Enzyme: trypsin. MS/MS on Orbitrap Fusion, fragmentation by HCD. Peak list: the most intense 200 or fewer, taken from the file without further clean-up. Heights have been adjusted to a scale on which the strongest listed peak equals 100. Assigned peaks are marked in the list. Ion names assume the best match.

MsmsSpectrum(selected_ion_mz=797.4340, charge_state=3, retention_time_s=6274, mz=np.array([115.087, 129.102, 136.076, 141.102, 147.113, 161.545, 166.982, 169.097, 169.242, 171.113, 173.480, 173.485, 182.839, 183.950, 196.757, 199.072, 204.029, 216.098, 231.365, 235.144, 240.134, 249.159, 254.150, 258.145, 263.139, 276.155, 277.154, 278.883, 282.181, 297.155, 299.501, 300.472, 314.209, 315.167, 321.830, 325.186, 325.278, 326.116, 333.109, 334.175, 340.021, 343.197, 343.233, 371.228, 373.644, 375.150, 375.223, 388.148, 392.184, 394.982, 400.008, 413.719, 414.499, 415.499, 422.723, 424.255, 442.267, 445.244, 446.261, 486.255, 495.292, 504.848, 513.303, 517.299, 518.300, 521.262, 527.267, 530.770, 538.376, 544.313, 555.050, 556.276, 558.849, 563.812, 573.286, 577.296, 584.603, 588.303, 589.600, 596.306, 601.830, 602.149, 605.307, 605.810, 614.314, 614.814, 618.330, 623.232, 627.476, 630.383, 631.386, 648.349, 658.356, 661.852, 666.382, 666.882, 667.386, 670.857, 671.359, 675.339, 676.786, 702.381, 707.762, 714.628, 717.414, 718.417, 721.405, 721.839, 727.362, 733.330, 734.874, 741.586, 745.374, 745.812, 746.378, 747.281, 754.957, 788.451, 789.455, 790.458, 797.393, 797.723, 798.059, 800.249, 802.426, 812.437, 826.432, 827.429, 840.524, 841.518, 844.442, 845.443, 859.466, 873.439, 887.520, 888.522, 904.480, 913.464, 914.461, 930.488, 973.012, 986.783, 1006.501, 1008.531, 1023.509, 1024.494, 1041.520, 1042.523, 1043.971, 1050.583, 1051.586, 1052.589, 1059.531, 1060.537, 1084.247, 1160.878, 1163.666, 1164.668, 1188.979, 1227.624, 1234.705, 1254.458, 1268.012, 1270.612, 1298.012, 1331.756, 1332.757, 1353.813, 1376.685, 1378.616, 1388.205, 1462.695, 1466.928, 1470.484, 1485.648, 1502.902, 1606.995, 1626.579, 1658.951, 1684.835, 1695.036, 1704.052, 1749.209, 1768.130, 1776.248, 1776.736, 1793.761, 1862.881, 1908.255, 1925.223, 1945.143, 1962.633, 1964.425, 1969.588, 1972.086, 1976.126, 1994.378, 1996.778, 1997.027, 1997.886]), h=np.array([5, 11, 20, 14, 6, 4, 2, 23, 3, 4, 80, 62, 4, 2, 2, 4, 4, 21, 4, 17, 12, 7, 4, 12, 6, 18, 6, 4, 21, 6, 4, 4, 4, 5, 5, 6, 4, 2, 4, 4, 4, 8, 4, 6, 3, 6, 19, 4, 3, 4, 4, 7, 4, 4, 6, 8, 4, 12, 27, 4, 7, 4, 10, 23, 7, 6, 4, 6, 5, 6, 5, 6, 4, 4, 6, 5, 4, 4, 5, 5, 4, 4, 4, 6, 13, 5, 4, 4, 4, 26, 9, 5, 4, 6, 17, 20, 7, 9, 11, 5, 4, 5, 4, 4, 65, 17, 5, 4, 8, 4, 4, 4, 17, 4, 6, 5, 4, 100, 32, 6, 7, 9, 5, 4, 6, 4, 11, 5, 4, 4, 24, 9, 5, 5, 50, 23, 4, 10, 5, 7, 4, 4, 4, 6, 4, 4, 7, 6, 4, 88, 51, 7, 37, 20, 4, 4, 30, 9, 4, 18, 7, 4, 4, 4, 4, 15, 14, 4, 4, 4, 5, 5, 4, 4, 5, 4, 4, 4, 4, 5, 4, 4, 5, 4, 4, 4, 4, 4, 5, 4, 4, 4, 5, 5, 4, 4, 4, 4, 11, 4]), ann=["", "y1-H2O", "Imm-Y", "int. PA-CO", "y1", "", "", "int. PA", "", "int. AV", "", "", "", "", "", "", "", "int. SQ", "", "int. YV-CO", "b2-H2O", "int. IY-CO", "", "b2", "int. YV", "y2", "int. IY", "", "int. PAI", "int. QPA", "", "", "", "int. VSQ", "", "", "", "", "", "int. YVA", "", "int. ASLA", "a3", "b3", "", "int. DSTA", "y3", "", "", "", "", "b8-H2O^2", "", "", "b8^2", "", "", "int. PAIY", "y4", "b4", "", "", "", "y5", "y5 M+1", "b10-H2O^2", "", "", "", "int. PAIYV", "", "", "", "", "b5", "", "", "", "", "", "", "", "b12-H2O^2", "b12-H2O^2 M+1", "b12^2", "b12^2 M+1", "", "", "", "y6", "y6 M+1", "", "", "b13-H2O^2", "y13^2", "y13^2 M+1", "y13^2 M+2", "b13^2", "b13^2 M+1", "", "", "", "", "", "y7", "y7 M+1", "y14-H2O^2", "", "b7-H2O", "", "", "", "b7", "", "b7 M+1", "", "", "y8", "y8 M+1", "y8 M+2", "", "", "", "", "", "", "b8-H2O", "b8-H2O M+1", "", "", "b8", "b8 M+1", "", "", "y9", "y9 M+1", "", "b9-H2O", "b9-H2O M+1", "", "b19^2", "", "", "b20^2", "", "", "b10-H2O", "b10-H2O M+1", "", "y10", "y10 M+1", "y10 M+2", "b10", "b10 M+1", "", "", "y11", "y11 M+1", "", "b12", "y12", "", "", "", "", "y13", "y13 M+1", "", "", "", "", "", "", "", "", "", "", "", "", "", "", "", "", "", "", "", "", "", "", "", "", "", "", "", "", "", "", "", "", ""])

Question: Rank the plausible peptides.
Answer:
  EKLDSTAVSQPAIYVASLAAVEK [99%]

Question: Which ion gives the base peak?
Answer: For m/z 788.451, the assignment is y8: the last 8 residues (ASLAAVEK), charge 1+.